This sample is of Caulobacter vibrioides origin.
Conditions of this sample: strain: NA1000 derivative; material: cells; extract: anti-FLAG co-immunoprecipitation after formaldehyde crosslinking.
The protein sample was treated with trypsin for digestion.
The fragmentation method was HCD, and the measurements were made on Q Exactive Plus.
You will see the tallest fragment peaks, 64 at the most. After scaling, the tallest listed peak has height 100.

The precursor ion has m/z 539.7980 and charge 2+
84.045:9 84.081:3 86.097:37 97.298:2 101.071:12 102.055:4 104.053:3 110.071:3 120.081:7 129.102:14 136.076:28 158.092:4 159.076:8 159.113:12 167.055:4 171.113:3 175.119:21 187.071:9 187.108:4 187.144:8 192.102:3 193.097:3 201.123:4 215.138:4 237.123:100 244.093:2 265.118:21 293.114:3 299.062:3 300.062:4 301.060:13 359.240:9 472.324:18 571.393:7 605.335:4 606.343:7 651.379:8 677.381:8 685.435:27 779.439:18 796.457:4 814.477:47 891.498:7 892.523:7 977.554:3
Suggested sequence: TYENVLALR
Estimated probability: 99%
PTMs: none
Theoretical neutral mass: 1077.5819 Da
Explained intensity: 64%
Organism: Caulobacter vibrioides
Measured neutral mass: 1077.581 Da
Assignments:
mz,ion
175.119,y1+
359.240,y3+
472.324,y4+
571.393,y5+
685.435,y6+
814.477,y7+
265.118,b2+
158.092,y1-NH3+
237.123,a2+
244.093,internal-EN
293.114,internal-YE
84.045,imm. E-H2O
86.097,imm. L/I
102.055,imm. E
136.076,imm. Y